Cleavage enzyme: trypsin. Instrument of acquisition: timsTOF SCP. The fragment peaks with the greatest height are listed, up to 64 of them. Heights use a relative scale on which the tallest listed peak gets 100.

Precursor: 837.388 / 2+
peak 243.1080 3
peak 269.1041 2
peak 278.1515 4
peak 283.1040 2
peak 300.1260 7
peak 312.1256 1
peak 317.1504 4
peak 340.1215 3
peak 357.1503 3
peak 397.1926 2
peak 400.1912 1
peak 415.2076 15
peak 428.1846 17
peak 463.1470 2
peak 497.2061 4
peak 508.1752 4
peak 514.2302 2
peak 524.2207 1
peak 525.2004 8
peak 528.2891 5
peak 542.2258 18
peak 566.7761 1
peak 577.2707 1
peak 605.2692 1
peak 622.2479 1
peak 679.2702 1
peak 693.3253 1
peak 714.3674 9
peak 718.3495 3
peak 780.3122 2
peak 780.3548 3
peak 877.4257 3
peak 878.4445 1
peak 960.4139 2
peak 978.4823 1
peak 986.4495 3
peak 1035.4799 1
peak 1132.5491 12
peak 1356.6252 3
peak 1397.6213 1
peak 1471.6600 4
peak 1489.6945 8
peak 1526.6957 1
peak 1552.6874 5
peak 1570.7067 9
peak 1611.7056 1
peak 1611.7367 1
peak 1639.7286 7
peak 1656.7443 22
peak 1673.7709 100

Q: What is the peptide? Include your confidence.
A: {"NANQNPGTYWIHMK": "99%"}

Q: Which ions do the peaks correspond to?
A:
y2 278.1515
b3-17 283.1040
b3 300.1260
internal-NQN 357.1503
a4 400.1912
y3 415.2076
b4 428.1846
a5 514.2302
b5-18 524.2207
b5-17 525.2004
y4 528.2891
b5 542.2258
y9(2+) 566.7761
internal-PGTYW 605.2692
b6-17 622.2479
b7-17 679.2702
y5 714.3674
internal-PGTYWI 718.3495
b8-17 780.3122
y13(2+) 780.3548
y6 877.4257
b9 960.4139
y7 978.4823
y8 1035.4799
y9 1132.5491
y11-18 1356.6252
y12-17 1471.6600
parent 1673.7709

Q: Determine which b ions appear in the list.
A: b3, b4, b5 and b9.

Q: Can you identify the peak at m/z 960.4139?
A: m/z 960.4139 corresponds to b9, i.e. the first 9 residues (NANQNPGTY), charge 1+.

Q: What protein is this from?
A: Laccase BP76 (A0A0S3AND7), residues 337 to 350.

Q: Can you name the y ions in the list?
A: y2, y3, y4, y5, y6, y7, y8, y9 and y13.